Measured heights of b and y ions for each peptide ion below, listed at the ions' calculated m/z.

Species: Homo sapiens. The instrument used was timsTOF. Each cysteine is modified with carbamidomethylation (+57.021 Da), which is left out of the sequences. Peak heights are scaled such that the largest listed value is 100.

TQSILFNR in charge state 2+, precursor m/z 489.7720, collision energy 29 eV
[
- 230.114:8 [b2]
- 289.162:4 [y2]
- 317.146:11 [b3]
- 430.230:3 [b4]
- 436.230:33 [y3]
- 543.314:3 [b5]
- 549.314:50 [y4]
- 662.398:24 [y5]
- 690.382:3 [b6]
- 749.430:100 [y6]
- 877.489:4 [y7]
]

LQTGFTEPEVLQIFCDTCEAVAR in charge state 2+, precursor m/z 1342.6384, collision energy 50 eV
[
- 343.198:100 [b3]
- 777.378:16 [b7]
- 921.409:19 [y8]
- 1081.440:38 [y9]
- 1102.542:23 [b10]
- 1228.509:24 [y10]
- 1341.593:41 [y11]
- 1343.684:26 [b12]
- 1582.735:14 [y13]
]

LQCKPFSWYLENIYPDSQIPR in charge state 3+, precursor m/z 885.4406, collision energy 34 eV
[
- 272.172:42 [y2]
- 385.256:50 [y3]
- 406.717:90 [y7 2+]
- 513.314:49 [y4]
- 530.276:16 [b4]
- 662.331:57 [b10 2+]
- 715.373:31 [y6]
- 722.875:17 [y12 2+]
- 726.853:42 [b11 2+]
- 783.874:37 [b12 2+]
- 812.426:100 [y7]
- 840.416:55 [b13 2+]
- 861.429:17 [b7]
- 921.948:48 [b14 2+]
- 975.489:48 [y8]
- 1014.497:54 [y16 2+]
- 1047.508:35 [b8]
- 1088.573:21 [y9]
- 1192.075:57 [b19 2+]
- 1202.616:25 [y10]
- 1210.571:16 [b9]
- 1271.115:64 [y20 2+]
- 1331.659:34 [y11]
- 1444.743:45 [y12]
]

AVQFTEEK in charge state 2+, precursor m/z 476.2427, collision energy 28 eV
[
- 276.155:53 [y2]
- 299.171:47 [b3]
- 405.198:41 [y3]
- 446.240:18 [b4]
- 506.246:51 [y4]
- 653.314:100 [y5]
- 676.330:11 [b6]
- 781.373:33 [y6]
- 805.373:9 [b7]
- 880.441:13 [y7]
]

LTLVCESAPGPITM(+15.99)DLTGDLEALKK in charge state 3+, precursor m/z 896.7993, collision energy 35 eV
[
- 328.223:32 [b3]
- 388.292:20 [y3]
- 427.292:82 [b4]
- 437.256:17 [y8 2+]
- 459.329:8 [y4]
- 487.779:21 [y9 2+]
- 544.322:10 [y10 2+]
- 587.322:41 [b5]
- 588.372:16 [y5]
- 601.835:14 [y11 2+]
- 675.353:17 [y12 2+]
- 701.456:11 [y6]
- 716.365:31 [b6]
- 725.877:33 [y13 2+]
- 803.397:14 [b7]
- 816.483:10 [y7]
- 830.945:18 [y15 2+]
- 859.456:15 [y16 2+]
- 873.504:7 [y8]
- 874.434:47 [b8]
- 907.982:100 [y17 2+]
- 943.501:37 [y18 2+]
- 971.487:7 [b9]
- 974.552:5 [y9]
- 987.017:23 [y19 2+]
- 1028.508:32 [b10]
- 1051.538:21 [y20 2+]
- 1087.636:11 [y10]
- 1125.561:4 [b11]
- 1131.553:96 [y21 2+]
- 1181.087:34 [y22 2+]
- 1202.663:14 [y11]
- 1237.630:9 [y23 2+]
- 1238.645:7 [b12]
- 1271.643:7 [b24 2+]
- 1450.746:7 [y13]
]

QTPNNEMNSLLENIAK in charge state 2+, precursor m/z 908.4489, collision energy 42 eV
[
- 218.150:100 [y2]
- 230.114:40 [b2]
- 327.166:61 [b3]
- 331.234:92 [y3]
- 445.277:87 [y4]
- 574.320:23 [y5]
- 687.404:56 [y6]
- 800.488:30 [y7]
- 815.335:22 [b7]
- 887.520:61 [y8]
- 929.378:39 [b8]
- 1001.563:32 [y9]
- 1132.603:40 [y10]
- 1242.578:24 [b11]
- 1261.646:58 [y11]
]

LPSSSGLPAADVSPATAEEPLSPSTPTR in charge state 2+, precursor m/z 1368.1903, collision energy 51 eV
[
- 373.219:42 [y3]
- 642.346:96 [b7]
- 658.352:98 [y6]
- 955.521:100 [y9]
- 1095.568:81 [b12]
]

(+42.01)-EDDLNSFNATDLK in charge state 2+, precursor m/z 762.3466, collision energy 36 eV
[
- 260.197:20 [y2]
- 375.224:16 [y3]
- 402.114:100 [b3]
- 476.271:34 [y4]
- 515.198:26 [b4]
- 547.309:26 [y5]
- 629.241:17 [b5]
- 661.352:45 [y6]
- 716.273:17 [b6]
- 808.420:33 [y7]
- 895.452:11 [y8]
- 1009.495:26 [y9]
- 1122.579:17 [y10]
]

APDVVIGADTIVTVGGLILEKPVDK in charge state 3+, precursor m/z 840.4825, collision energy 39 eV
[
- 262.140:16 [y2]
- 284.124:32 [b3]
- 358.203:14 [y6 2+]
- 383.193:55 [b4]
- 458.261:57 [y4]
- 471.287:18 [y8 2+]
- 482.261:81 [b5]
- 527.829:37 [y9 2+]
- 556.340:37 [y10 2+]
- 584.850:35 [y11 2+]
- 586.356:26 [y5]
- 595.345:67 [b6]
- 634.385:32 [y12 2+]
- 652.366:21 [b7]
- 684.909:26 [y13 2+]
- 715.398:22 [y6]
- 723.404:27 [b8]
- 734.443:31 [y14 2+]
- 790.985:18 [y15 2+]
- 828.483:41 [y7]
- 838.430:15 [b9]
- 841.509:23 [y16 2+]
- 899.022:34 [y17 2+]
- 934.541:79 [y18 2+]
- 939.478:21 [b10]
- 941.567:28 [y8]
- 963.051:100 [y19 2+]
- 1019.593:41 [y20 2+]
- 1052.562:27 [b11]
- 1054.651:8 [y9]
- 1069.128:61 [y21 2+]
- 1111.672:21 [y10]
- 1118.662:11 [y22 2+]
- 1151.631:20 [b12]
- 1168.694:31 [y11]
- 1176.175:21 [y23 2+]
- 1252.678:20 [b13]
- 1267.762:28 [y12]
- 1368.810:21 [y13]
- 1465.790:17 [b16]
- 1467.878:26 [y14]
]

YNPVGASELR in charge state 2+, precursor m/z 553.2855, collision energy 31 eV
[
- 278.114:50 [b2]
- 288.203:44 [y2]
- 375.166:20 [b3]
- 474.235:40 [b4]
- 504.278:45 [y4]
- 575.315:29 [y5]
- 602.293:21 [b6]
- 632.336:100 [y6]
- 689.325:28 [b7]
- 731.405:66 [y7]
- 828.457:61 [y8]
- 942.500:23 [y9]
]

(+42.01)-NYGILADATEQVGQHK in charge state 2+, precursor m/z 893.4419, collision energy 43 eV
[
- 320.124:100 [b2]
- 377.146:86 [b3]
- 412.230:51 [y3]
- 469.252:54 [y4]
- 490.230:44 [b4]
- 568.320:87 [y5]
- 603.314:24 [b5]
- 674.351:48 [b6]
- 696.379:21 [y6]
- 789.378:61 [b7]
- 825.421:45 [y7]
- 926.469:34 [y8]
- 997.506:27 [y9]
- 1112.533:25 [y10]
- 1183.570:94 [y11]
- 1296.654:60 [y12]
- 1317.632:53 [b12]
- 1374.654:13 [b13]
- 1409.738:26 [y13]
]